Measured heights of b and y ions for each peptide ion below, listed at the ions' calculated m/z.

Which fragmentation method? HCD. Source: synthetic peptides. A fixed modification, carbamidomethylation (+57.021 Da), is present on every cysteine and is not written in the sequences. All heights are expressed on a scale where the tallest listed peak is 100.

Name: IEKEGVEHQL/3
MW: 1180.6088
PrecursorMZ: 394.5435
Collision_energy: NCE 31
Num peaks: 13
132.1019 27 y1
243.1339 90 b2
260.1605 41 y2
397.2194 88 y3
461.7351 39 b8^2
470.2484 29 y8^2
525.7643 41 b9^2
526.2620 88 y4
534.7697 17 y9^2
557.2930 10 b5
625.3304 17 y5
682.3519 90 y6
811.3945 100 y7

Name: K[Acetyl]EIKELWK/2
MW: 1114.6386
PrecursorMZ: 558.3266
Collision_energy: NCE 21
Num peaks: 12
147.1128 80 y1
300.1554 44 b2
333.1921 34 y2
413.2395 13 b3
446.2762 35 y3
485.2738 16 b7^2
575.3188 12 y4
670.3770 36 b5
703.4138 12 y5
783.4611 55 b6
816.4978 64 y6
969.5404 100 b7

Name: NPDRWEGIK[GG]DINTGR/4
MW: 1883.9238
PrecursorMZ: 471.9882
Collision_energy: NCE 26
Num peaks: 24
167.0977 2 y3^2
175.1190 4 y1
212.1030 3 b2
224.1192 3 y4^2
232.1404 24 y2
280.6612 9 y5^2
333.1881 63 y3
399.6801 5 b6^2
447.2310 100 y4
459.2436 37 y7^2
468.2406 3 y11^3
483.2310 3 b4
515.7856 7 y8^2
520.2744 3 y12^3
544.2964 27 y9^2
558.6166 14 y13^3
560.3151 22 y5
590.9676 62 y14^3
605.8018 3 b9^2
608.8177 5 y10^2
663.3153 10 b10^2
675.3420 24 y6
917.4799 5 y7
968.4584 4 b8

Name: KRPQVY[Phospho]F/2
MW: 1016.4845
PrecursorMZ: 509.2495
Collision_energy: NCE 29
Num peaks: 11
166.0863 23 y1
285.2033 34 b2
305.1952 18 b5^2
409.1159 41 y2
426.7100 86 b6^2
508.1843 23 y3
510.3147 16 b4
609.3831 100 b5
733.2957 45 y5
852.4128 17 b6
889.3968 6 y6

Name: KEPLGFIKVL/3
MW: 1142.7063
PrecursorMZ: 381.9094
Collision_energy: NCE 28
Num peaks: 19
132.1019 17 y1
178.1024 3 b3^2
231.1703 11 y2
234.6445 1 b4^2
236.6783 10 y4^2
258.1448 25 b2
263.1552 3 b5^2
310.2125 23 y5^2
355.1976 100 b3
359.2653 77 y3
468.2816 23 b4
472.3493 73 y4
506.8131 3 b9^2
525.3031 83 b5
619.4178 11 y5
672.3715 17 b6
676.4392 18 y6
785.4556 6 b7
913.5505 3 b8

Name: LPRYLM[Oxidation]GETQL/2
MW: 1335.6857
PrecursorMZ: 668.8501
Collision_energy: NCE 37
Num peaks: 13
132.1019 34 y1
211.1441 8 b2
260.1605 21 y2
361.2082 14 y3
367.2452 22 b3
395.7177 16 b6^2
488.7497 11 b8^2
530.3085 25 b4
643.3926 52 b5
790.4280 77 b6
847.4495 38 b7
976.4921 100 b8
1077.5398 32 b9

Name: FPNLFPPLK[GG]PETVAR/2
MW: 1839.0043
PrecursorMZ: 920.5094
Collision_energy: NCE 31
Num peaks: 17
175.1190 2 y1
245.1284 3 b2
359.1714 10 b3
446.2722 3 y4
472.2554 21 b4
562.8248 4 y9^2
611.3511 48 y10^2
619.3239 14 b5
672.3675 9 y6
684.8853 3 y11^2
846.9752 3 y14^2
914.5054 3 y7
1027.5895 2 y8
1124.6422 12 y9
1221.6949 100 y10
1368.7634 12 y11
1595.8904 2 y13

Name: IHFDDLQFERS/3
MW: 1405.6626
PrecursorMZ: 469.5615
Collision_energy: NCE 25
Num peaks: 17
106.0499 8 y1
251.1503 14 b2
262.1510 8 y2
269.6346 11 y4^2
314.6399 7 b5^2
333.6639 3 y5^2
371.1819 6 b6^2
391.1936 21 y3
398.2187 3 b3
435.2112 2 b7^2
513.2456 3 b4
538.2620 100 y4
628.2725 77 b5
647.2966 4 y10^2
666.3206 24 y5
741.3566 30 b6
869.4152 7 b7

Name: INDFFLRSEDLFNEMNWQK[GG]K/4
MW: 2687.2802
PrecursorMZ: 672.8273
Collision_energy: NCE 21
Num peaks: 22
147.1128 8 y1
228.1343 30 b2
343.1612 10 b3
409.2194 8 y5^2
474.7396 7 y6^2
517.3093 8 y3
619.2960 10 b10^2
669.8166 9 y9^2
684.6704 10 y15^3
703.3886 14 y4
733.6932 18 y16^3
749.3723 4 b12^2
782.7161 21 y17^3
783.8721 6 y11^2
806.3937 12 b13^2
817.4315 23 y5
821.0583 87 y18^3
848.0655 7 b19^3
859.0726 100 y19^3
870.9150 20 b14^2
948.4720 6 y6
1191.5575 5 y8

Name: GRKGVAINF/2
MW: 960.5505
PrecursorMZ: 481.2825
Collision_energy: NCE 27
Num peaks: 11
166.0863 23 y1
280.1292 55 y2
341.7216 19 b7^2
342.2248 6 b3
393.2133 3 y3
398.7430 39 b8^2
399.2463 39 b4
498.3147 13 b5
569.3518 32 b6
682.4359 100 b7
796.4788 19 b8

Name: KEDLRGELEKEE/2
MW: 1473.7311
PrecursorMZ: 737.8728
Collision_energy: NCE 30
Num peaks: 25
148.0604 5 y1
258.1448 5 b2
277.1030 6 y2
373.1718 14 b3
405.1980 26 y3
471.2562 2 b8^2
486.2558 2 b4
534.2406 6 y4
535.7775 15 b9^2
551.7906 9 y9^2
599.8250 67 b10^2
609.3041 4 y10^2
642.3569 7 b5
647.3246 5 y5
664.3463 100 b11^2
673.8253 11 y11^2
699.3784 2 b6
828.4210 13 b7
833.3887 3 y7
941.5051 18 b8
1070.5476 51 b9
1102.5739 16 y9
1198.6426 15 b10
1217.6008 8 y10
1346.6434 3 y11

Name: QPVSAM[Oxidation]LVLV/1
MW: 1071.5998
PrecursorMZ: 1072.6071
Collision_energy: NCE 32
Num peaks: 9
226.1186 22 b2
231.1703 11 y2
325.1870 94 b3
412.2191 22 b4
483.2562 39 b5
630.2916 61 b6
743.3756 100 b7
842.4440 83 b8
955.5281 33 b9